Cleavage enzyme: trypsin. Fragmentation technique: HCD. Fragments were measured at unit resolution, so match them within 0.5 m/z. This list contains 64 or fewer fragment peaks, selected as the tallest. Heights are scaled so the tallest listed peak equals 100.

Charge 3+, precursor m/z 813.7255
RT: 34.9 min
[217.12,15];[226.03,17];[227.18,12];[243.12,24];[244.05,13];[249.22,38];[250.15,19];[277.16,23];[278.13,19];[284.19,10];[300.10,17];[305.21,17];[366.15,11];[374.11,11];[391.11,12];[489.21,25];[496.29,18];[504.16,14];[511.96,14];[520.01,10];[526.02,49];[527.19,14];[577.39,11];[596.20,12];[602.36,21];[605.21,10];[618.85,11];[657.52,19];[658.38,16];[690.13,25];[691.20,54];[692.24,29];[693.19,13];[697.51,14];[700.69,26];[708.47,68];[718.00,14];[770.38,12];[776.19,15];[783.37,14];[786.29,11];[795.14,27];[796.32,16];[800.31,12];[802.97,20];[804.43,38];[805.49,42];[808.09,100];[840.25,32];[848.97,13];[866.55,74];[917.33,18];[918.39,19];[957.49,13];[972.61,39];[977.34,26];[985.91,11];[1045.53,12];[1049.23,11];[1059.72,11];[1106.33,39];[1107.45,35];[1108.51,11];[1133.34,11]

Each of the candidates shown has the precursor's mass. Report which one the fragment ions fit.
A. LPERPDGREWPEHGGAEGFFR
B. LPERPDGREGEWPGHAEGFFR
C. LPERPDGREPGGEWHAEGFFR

The answer is A.

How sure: 99%
Fragment ions: y9++ 489.21 | b4 496.29 | y4 526.02 | y4 M+1 527.19 | y11++ 602.36 | b10++ 618.85 | b6-NH3 691.20 | b6-NH3 M+1 692.24 | y7 783.37 | b13++ 800.31 | y8 840.25 | y15++ 866.55 | b17++ 957.49 | y17++ 972.61 | y9 977.34 | b18++ 985.91 | b19++ 1059.72 | y10 1106.33 | y10 M+1 1107.45